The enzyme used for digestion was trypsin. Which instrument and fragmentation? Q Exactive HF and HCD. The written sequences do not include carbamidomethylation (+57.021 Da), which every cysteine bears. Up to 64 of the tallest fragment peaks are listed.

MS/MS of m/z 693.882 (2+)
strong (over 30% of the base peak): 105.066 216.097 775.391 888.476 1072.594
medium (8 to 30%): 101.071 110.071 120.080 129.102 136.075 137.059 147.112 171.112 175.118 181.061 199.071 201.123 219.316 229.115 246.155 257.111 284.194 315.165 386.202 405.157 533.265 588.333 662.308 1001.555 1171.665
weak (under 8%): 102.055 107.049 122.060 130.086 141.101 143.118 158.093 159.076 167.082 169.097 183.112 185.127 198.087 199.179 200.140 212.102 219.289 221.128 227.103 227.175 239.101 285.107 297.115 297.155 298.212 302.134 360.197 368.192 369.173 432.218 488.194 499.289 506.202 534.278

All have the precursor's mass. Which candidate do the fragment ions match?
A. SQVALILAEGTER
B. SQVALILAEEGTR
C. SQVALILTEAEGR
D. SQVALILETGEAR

Answer: D
How many b and y ions does each candidate match? 11 for A, 11 for B, 12 for C and 14 for D.

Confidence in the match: 99%
Fragment matches:
216.097	b2+
775.391	y7+
888.476	y8+
1072.594	y10+
315.165	b3+
175.118	y1+
1001.555	y9+
246.155	y2+
533.265	y5+
662.308	y6+
1171.665	y11+
386.202	b4+
199.071	b2-NH3+
101.071	Imm-Q
284.194	int. VAL
171.112	int. VA
185.127	int. AL
369.173	b4-NH3+
368.192	b4-H2O+
199.179	int. LI-CO
102.055	Imm-E
158.093	y1-NH3+
432.218	y4+
499.289	b5+
227.175	int. LI
297.155	b3-H2O+
198.087	b2-H2O+
143.118	int. VA-CO
298.212	int. ALI
159.076	int. TG